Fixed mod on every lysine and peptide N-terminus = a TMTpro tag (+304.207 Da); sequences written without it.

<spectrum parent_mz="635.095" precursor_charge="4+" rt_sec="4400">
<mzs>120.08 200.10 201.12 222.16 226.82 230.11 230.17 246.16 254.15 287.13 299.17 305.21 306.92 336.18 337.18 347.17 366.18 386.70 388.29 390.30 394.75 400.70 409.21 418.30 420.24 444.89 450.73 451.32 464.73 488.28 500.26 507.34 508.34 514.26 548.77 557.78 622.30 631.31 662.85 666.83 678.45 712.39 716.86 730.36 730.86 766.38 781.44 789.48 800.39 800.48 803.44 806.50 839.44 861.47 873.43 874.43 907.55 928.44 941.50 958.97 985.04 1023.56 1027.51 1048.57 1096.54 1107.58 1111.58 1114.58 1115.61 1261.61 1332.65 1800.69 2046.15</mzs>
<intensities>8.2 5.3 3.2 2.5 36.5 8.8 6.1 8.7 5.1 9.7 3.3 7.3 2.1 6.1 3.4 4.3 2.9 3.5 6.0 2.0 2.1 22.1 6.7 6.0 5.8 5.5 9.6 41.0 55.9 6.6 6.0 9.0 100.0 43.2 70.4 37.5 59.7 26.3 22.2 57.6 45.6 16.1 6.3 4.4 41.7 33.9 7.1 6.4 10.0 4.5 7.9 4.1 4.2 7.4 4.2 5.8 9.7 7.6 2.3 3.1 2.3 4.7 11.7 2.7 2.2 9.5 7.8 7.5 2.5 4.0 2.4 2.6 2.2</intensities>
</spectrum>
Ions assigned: 451.32: y1, 508.34: y2, 678.45: y4, 806.50: y5, 907.55: y6, 420.24: b1, 336.18: b3++, 800.39: b4, 400.70: b4++, 928.44: b5, 464.73: b5++, 1027.51: b6, 514.26: b6++, 557.78: b7++, 1261.61: b8, 631.31: b8++, 1332.65: b9, 666.83: b9++, 730.86: b10++, 766.38: b11++, 958.97: b15++, 789.48: y5-NH3, 548.77: b7-H2O++, 622.30: b8-H2O++, 200.10: internal-AQ, 201.12: internal-VT, 230.11: internal-TQ, 287.13: internal-TQG, 299.17: internal-QAV, 347.17: internal-FAQ, 120.08: immonium F, 305.21: intact tag
Proposed peptides:
1. DHNEQVSFAQAVTQGLGK [high]
Monoisotopic mass: 2536.3531 Da
Neutral mass: 2536.351 Da
Order not fixed by the main ion series: H2-N3

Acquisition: The digestion used trypsin. Instrument: Orbitrap Fusion Lumos.